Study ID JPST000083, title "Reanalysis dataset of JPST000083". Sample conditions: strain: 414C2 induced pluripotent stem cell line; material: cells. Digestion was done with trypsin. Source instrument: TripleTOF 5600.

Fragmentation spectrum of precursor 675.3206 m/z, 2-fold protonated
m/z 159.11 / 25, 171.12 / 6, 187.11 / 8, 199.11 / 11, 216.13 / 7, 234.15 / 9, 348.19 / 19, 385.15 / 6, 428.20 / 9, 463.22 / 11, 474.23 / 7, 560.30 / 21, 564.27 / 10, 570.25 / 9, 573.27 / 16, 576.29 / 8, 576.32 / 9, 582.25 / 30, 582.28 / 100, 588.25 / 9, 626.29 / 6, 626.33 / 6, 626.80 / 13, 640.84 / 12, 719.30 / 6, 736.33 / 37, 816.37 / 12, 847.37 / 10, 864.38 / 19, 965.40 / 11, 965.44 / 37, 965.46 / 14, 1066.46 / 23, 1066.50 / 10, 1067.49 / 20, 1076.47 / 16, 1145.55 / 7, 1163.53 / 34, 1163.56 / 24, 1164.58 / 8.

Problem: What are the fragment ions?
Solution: y2 234.15; y3 348.19; y4 463.22; y5 576.29; y6 736.33; y7 864.38; y8 965.44; y9 1066.50; y10 1163.53; y10(2+) 582.28; b2 187.11; y2-H2O 216.13; y6-NH3 719.30; y7-NH3 847.37; y10-H2O 1145.55; y10-H2O(2+) 573.27; a2 159.11; int. PTTQC(+57.02) 588.25

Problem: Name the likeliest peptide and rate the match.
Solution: SVPTTQC(+57.02)LDNSK
Chance of being right: 99%

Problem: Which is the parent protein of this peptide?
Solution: Proliferation marker protein Ki-67 (MKI67, P46013), residues 220 to 231.

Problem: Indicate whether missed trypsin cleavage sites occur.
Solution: Missed cleavages: none.